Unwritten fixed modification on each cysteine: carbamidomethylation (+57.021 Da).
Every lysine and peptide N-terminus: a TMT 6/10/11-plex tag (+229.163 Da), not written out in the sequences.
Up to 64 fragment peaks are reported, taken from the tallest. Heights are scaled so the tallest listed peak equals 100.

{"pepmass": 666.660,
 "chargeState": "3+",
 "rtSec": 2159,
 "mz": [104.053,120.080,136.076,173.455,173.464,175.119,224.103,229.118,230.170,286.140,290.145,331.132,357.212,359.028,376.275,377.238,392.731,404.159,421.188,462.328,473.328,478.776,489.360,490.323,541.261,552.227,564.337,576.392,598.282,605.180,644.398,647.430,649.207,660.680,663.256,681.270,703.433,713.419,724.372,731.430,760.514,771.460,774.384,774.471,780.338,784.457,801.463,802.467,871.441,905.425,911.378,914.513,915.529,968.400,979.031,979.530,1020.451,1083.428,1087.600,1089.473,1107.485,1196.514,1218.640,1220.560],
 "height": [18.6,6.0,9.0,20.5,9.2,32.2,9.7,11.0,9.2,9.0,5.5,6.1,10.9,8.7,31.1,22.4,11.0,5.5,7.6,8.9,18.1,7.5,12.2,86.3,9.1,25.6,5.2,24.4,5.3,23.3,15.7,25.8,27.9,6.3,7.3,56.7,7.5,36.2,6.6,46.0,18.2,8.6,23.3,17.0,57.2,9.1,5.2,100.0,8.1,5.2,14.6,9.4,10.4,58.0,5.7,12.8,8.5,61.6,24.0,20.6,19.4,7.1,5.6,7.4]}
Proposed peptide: FIPGSALN[+0.9840]GMVEMMDR 99%
Calculated mass: 1996.9623 Da | Protein: Isoleucine--tRNA ligase, mitochondrial (IARS2, Q9NSE4) | Location: 501-516 | Observed mass: 1996.958 Da | Order not shown by the fragments: P3-G4
Ion assignments:
175.119 → y1+
290.145 → y2+
421.188 → y3+
552.227 → y4+
681.270 → y5+
780.338 → y6+
911.378 → y7+
968.400 → y8+
1083.428 → y9+
1196.514 → y10+
377.238 → b1+
490.323 → b2+
644.398 → b4+
731.430 → b5+
802.467 → b6+
1087.600 → b9+
1218.640 → b10+
404.159 → y3-NH3+
663.256 → y5-H2O+
713.419 → b5-H2O+
784.457 → b6-H2O+
462.328 → a2+
703.433 → a5+
774.471 → a6+
229.118 → LN[+0.9840] internal
286.140 → LN[+0.9840]G internal
541.261 → PGSALN[+0.9840] internal
104.053 → Imm-M
120.080 → Imm-F
230.170 → tag ion

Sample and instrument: The sample under study is from Homo sapiens. Sample details: material: sperm from semen; clinical group: normal. Cleaved with trypsin. Precursors were fragmented using HCD; instrument: Orbitrap Fusion.